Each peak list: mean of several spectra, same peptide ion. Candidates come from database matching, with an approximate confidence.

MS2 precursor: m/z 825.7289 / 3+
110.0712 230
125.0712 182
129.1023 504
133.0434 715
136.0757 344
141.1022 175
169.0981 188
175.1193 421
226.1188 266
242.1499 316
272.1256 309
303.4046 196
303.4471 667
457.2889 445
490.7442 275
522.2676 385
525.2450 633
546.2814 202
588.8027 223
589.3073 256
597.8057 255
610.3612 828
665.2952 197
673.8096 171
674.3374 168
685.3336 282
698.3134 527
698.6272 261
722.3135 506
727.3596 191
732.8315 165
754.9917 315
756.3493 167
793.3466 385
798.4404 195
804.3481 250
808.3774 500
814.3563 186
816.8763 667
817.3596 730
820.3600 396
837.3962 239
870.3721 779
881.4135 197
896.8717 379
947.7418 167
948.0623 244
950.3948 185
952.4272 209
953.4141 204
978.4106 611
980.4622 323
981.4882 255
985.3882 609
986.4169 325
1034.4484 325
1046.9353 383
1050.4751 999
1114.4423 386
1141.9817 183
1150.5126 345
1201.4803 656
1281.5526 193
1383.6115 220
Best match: IQEASHSQVLTMTPDYQSHFR
Match confidence: secure
Chemical formula: C107H163N31O35S
Calculated monoisotopic mass: 2474.1649 Da
Explained intensity: 22%
Backbone bonds with an ion: 11 of 20
Residues the ladder does not order: I1-Q2, E3-Q8, L10-T11, S18-F20
Assigned peaks:
175.12  y1
546.28  y4
674.34  y5
837.40  y6
952.43  y7
525.25  y8^2
1150.51  y9
1281.55  y10
242.15  b2
881.41  b8
490.74  b9^2
597.81  b11^2
820.36  y6-NH3
588.80  b11-H2O^2
110.07  H immonium
136.08  Y immonium
589.31  b11-H2O^2+i

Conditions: The origin of the sample is Escherichia coli. Dissociation method: HCD.